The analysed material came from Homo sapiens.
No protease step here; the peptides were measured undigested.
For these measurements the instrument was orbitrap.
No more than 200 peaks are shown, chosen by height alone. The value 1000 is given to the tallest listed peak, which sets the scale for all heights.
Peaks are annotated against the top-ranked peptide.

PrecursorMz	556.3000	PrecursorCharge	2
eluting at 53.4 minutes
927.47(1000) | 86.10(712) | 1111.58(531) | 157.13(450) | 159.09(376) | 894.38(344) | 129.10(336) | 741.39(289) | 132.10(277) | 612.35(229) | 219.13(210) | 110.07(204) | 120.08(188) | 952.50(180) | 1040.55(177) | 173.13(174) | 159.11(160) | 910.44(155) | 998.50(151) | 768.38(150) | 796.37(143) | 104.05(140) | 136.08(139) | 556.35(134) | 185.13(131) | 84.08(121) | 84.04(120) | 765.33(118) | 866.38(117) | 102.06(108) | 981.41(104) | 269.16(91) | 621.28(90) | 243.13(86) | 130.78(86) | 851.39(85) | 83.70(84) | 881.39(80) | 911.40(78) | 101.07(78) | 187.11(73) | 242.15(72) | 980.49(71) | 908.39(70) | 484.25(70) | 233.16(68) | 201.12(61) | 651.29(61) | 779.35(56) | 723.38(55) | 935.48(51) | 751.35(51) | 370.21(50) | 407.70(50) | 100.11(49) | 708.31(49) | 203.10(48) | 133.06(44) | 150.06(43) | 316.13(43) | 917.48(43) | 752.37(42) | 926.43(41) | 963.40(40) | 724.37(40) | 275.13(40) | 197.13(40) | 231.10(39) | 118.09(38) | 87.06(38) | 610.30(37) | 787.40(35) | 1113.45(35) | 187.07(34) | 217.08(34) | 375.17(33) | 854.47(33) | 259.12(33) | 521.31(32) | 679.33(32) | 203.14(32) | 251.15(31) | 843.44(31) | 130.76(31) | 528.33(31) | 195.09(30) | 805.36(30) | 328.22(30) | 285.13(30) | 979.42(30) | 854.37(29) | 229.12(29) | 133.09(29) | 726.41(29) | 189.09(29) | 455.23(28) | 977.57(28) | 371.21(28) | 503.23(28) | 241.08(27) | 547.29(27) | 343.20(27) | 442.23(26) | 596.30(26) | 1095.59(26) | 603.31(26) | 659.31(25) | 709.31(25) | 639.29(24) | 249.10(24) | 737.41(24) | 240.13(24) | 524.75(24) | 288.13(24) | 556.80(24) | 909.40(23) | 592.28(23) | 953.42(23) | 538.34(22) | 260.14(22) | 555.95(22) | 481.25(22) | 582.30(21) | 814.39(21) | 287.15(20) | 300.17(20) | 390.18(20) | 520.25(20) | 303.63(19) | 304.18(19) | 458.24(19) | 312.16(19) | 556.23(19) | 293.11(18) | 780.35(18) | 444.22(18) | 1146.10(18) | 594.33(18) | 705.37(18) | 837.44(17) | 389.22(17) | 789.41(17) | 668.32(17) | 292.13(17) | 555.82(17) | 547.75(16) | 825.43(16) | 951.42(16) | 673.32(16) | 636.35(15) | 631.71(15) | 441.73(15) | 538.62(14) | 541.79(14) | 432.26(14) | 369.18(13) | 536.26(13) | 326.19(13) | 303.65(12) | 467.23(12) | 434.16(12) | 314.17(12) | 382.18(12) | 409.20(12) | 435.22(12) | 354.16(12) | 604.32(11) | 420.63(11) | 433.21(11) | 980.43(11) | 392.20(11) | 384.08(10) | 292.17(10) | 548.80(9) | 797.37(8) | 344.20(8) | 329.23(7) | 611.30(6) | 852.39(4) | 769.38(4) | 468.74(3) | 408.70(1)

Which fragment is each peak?
imm. E-H2O = 84.04 | imm. K-NH3 = 84.08 | imm. L/I = 86.10 | imm. N = 87.06 | imm. E = 102.06 | imm. H = 110.07 | y1 = 132.10 | a2 = 157.13 | imm. W = 159.09 | b2 = 185.13 | y2-H2O = 251.15 | y2 = 269.16 | int WE-CO = 288.13 | int LW = 300.17 | int WE = 316.13 | y3 = 370.21 | y3+i = 371.21 | y7-H2O²⁺ = 455.23 | y4-NH3 = 467.23 | int KNTH = 481.25 | y4 = 484.25 | precursor-H2O²⁺ = 547.29 | y5-H2O = 594.33 | y5 = 612.35 | y6-H2O = 723.38 | b6-H2O = 724.37 | y6 = 741.39 | b7-H2O = 825.43 | b7 = 843.44 | y7-NH3 = 910.44 | y7 = 927.47 | a8 = 952.50 | b8 = 980.49 | y8 = 1040.55

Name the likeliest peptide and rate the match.
ALWEKNTHL
How sure: 99%
Runners-up: nothing close

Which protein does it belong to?
Centrosome-associated protein CEP250 (CEP250, Q9BV73), residues 656 to 664.

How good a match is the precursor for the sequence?
m/z calculated: 556.2984. Resulting error: +2.9 ppm.

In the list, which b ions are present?
b2, b7 and b8.